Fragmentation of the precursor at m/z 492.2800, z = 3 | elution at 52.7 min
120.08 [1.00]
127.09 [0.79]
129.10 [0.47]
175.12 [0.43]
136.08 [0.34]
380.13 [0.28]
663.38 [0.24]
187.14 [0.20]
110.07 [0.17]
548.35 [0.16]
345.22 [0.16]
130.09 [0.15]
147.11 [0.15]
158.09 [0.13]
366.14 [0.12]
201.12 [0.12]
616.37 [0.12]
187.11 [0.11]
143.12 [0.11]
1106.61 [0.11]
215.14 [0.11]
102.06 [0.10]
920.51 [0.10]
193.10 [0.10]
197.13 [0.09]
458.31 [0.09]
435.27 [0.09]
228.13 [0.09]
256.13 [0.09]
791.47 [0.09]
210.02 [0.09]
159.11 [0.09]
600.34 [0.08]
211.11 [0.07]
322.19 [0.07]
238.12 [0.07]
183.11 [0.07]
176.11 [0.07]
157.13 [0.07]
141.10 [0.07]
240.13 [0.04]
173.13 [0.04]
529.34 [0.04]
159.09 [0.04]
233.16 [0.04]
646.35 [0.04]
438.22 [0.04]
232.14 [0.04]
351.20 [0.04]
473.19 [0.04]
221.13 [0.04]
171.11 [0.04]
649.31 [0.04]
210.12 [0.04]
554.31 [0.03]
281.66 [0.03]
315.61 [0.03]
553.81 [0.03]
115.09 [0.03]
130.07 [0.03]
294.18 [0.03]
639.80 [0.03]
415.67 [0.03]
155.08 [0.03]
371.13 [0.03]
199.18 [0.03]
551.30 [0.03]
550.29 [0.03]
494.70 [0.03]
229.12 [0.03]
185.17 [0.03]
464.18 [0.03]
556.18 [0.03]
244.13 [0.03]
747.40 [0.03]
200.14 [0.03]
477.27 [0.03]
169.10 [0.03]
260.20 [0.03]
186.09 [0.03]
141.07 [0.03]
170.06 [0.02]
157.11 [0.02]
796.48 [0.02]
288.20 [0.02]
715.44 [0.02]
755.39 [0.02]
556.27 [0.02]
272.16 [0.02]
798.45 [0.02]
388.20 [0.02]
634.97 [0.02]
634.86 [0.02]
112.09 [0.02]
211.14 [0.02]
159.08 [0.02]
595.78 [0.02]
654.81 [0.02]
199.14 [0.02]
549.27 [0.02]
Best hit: [+57.0215]-PTLSVEKDLLFR
Certainty: 0.90
Other possibilities: none in contention
PTMs: carbamidomethylation on the N-terminus | Chemical formula: C67H111N17O20 | Calculated monoisotopic mass: 1473.8191 Da | Error: -0.6 ppm | Bonds covered: 10 of 11 | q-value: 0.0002 | Organism: Phaeodactylum tricornutum | Neutral mass: 1473.818 Da
Annotation: 102.06 imm(E), 112.09 imm(R-NH3), 120.08 imm(F), 127.09 a1+, 155.08 b1+, 157.11 y1-H2O+, 158.09 y1-NH3+, 159.11 internal SV-CO, 169.10 internal SV-H2O, 173.13 internal LS-CO, 175.12 y1+, 183.11 internal LS-H2O, 187.11 internal SV, 187.14 internal TL-CO, 197.13 internal TL-H2O, 201.12 internal LS, 211.11 internal VE-H2O, 215.14 internal TL, 228.13 a2+, 229.12 internal VE, 238.12 b2-H2O+, 244.13 internal KD, 256.13 b2+, 322.19 y2+, 351.20 b3-H2O+, 435.27 y3+, 438.22 b4-H2O+, 548.35 y4+, 553.81 y9++, 554.31 y9++ M+1, 646.35 y5-NH3+, 663.38 y5+, 791.47 y6+, 920.51 y7+, 1106.61 y9+

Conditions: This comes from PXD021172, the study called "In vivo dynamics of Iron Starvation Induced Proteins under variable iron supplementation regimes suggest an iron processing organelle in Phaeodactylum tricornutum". Sample: Phaeodactylum tricornutum. Recorded for this sample: material: cells. Cleavage enzyme: trypsin. Spectra were acquired on Q Exactive Plus.